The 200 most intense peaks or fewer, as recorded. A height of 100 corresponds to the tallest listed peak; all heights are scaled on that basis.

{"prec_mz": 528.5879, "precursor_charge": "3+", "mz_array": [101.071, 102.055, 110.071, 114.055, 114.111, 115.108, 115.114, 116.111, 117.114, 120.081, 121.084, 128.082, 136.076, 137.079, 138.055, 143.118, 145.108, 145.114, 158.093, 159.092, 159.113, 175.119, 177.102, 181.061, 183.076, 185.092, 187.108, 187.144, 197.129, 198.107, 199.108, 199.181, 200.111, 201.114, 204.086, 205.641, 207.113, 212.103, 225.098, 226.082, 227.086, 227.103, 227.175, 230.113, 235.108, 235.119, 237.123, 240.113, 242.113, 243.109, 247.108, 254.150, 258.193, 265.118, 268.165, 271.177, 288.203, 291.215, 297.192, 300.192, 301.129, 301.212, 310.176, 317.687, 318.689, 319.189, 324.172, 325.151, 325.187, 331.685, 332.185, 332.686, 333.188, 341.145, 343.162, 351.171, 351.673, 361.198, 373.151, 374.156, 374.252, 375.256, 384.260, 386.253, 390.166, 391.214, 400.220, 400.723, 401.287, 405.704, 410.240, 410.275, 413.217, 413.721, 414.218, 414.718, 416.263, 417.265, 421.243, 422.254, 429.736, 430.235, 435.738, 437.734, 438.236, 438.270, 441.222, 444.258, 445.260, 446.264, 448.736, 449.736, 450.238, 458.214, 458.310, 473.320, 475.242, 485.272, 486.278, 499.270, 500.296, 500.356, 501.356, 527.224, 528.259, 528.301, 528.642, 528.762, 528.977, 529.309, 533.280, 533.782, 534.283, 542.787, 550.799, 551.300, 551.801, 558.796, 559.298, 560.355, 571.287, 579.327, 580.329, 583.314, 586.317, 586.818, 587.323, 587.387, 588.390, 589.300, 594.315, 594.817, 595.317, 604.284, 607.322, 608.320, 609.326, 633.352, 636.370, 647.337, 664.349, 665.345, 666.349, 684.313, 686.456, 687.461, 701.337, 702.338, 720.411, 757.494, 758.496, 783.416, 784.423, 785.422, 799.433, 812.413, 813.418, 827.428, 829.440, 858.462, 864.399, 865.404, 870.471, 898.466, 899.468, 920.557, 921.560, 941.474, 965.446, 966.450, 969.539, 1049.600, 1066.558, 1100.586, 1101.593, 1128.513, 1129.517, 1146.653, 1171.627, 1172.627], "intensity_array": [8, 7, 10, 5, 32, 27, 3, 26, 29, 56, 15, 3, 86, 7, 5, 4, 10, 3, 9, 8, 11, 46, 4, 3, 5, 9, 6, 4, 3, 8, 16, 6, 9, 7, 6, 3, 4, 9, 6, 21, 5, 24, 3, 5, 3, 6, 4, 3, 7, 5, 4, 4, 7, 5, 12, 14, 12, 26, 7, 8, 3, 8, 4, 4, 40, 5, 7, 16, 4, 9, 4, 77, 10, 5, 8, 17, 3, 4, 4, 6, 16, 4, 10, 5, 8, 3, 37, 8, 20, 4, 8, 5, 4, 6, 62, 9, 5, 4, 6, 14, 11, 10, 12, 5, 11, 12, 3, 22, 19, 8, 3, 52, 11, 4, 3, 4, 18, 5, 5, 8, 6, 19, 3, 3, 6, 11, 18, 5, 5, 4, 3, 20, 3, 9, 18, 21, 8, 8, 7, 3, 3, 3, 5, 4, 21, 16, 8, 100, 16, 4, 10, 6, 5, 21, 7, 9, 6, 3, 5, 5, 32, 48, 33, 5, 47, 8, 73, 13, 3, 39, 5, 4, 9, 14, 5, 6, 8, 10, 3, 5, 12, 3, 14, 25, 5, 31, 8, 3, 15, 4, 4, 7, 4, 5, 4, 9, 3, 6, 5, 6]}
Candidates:
  [Acetyl]-AAGTLYTYPENWR (prob. 99%)
PTMs: acetylation on the N-terminus
Calculated monoisotopic mass: 1582.7416 Da
Mass error: +0.2 ppm
Bond coverage: 11 of 12
Source protein: Elongation factor 1-gamma (Eef1g, Q9D8N0)
Marked peaks:
| m/z | ion |
|---|---|
| 102.055 | immonium E |
| 114.111 | tag reporter |
| 115.108 | tag reporter |
| 115.114 | tag reporter |
| 116.111 | tag reporter |
| 117.114 | tag reporter |
| 136.076 | immonium Y |
| 137.079 | immonium Y isotope |
| 158.093 | y1-NH3 |
| 159.092 | immonium W |
| 175.119 | y1 |
| 185.092 | b2 |
| 212.103 | internal-AGT-H2O |
| 230.113 | internal-AGT |
| 242.113 | b3 |
| 325.151 | b4-H2O |
| 341.145 | internal-PEN |
| 343.162 | b4 |
| 351.171 | y5++ |
| 351.673 | y5++ isotope |
| 361.198 | y2 |
| 390.166 | internal-YPE |
| 438.236 | b5-H2O |
| 458.214 | y3-NH3 |
| 475.242 | y3 |
| 527.224 | internal-PENW |
| 604.284 | y4 |
| 684.313 | y5-NH3 |
| 701.337 | y5 |
| 702.338 | y5 isotope |
| 864.399 | y6 |
| 865.404 | y6 isotope |
| 965.446 | y7 |
| 966.450 | y7 isotope |
| 1128.513 | y8 |
| 1129.517 | y8 isotope |

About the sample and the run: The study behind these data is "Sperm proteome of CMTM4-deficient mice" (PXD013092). The sample was sourced from Mus musculus. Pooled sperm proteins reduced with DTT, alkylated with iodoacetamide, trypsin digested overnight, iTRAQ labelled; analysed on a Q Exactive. Sample details: material: sperm; itraq mix: Cmtm4 knockout and wild type. Protease: trypsin. Data acquired on Q Exactive.